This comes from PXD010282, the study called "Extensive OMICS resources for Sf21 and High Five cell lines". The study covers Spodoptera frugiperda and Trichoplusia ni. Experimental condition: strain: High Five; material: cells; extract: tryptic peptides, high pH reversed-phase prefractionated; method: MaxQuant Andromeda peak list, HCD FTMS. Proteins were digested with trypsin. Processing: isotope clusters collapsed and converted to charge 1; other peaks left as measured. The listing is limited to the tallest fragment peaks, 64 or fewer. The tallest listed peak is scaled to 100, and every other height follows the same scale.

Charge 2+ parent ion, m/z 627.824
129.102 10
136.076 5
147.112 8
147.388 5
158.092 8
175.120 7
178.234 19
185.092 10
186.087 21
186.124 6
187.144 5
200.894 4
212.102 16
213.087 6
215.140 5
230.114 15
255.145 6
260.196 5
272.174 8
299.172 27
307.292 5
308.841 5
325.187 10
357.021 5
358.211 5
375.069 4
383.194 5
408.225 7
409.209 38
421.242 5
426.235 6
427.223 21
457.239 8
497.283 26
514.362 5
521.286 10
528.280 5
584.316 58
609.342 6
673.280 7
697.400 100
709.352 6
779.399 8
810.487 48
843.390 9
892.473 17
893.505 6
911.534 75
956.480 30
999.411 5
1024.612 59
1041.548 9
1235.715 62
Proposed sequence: NALLGIDYTM(+15.99)K (low); or NAIIGIDYTM(+15.99)K (low)
Observed mass: 1253.633 Da
Peak labels, taking the likeliest candidate: [(147.112, "y1"), (673.280, "y5"), (843.390, "y7"), (956.480, "y8"), (186.087, "b2"), (299.172, "b3"), (697.400, "b7"), (129.102, "y1-H2O"), (892.473, "y8-CH4SO"), (158.092, "a2"), (136.076, "imm Y")]